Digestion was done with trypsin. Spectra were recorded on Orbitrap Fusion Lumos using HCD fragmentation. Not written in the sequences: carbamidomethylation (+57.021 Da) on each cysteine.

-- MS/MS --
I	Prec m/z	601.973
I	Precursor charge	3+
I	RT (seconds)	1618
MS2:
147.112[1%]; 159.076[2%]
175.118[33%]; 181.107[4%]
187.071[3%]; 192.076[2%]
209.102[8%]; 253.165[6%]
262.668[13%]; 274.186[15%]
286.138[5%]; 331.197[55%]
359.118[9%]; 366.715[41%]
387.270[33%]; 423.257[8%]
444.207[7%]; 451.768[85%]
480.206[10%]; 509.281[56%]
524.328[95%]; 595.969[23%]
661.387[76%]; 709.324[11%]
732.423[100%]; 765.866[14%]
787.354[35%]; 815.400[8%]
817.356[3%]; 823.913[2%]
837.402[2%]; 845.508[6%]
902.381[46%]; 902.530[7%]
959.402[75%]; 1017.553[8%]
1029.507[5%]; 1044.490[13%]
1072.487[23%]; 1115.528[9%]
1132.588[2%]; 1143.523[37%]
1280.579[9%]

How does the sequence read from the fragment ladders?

The precursor, m/z 601.973 with charge state 3+, has neutral mass 1802.897 Da.

y series | from C-terminus | start H2O + H+ (19.018):
y1 175.118: +156.100 = R
y2 274.186: +99.068 = V
y3 387.270: +113.084 = L/I
y4 524.328: +137.058 = H
y5 661.387: +137.059 = H
y6 732.423: +71.036 = A
y7 845.508: +113.085 = L/I
y8 902.530: +57.022 = G
y9 1017.553: +115.023 = D
y10 1132.588: +115.035 = D
From the last y ion to the whole peptide (MH+): 671.32 = an unassigned stretch

b series, N-terminal residue first, counted from a proton (1.007):
b 787.354: +786.347 = an unassigned stretch
b 902.381: +115.027 = D
b 959.402: +57.021 = G
b 1072.487: +113.085 = L/I
b 1143.523: +71.036 = A
b 1280.579: +137.056 = H

These singly charged ions give only part of the sequence: (671.32 Da)DDGLAHHLVR. Leu and Ile weigh the same, so both are written L.

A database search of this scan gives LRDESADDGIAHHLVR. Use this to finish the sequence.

671.32 Da is LRDESA, whose residues add up to 671.324.
Peptide mass: 1802.902 Da (calculated).

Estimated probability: 99%
What each peak is: 159.08 (int(SA)); 175.12 (y1); 181.11 (int(AH-CO)); 187.07 (int(AD)); 209.10 (int(AH)); 253.17 (b2-NH3); 262.67 (y4^2); 274.19 (y2); 286.14 (int(DGI)); 331.20 (y5^2); 359.12 (int(ADDG)); 366.72 (y6^2); 387.27 (y3); 423.26 (y7^2); 451.77 (y8^2); 480.21 (b9^2); 509.28 (y9^2); 524.33 (y4); 595.97 (p-H2O^3); 661.39 (y5); 709.32 (b13^2); 732.42 (y6); 765.87 (b14^2); 787.35 (b7); 815.40 (b15^2); 837.40 (y15-NH3^2); 845.51 (y7); 902.38 (b8); 902.53 (y8); 959.40 (b9); 1017.55 (y9); 1044.49 (a10); 1072.49 (b10); 1115.53 (a11); 1132.59 (y10); 1143.52 (b11); 1280.58 (b12)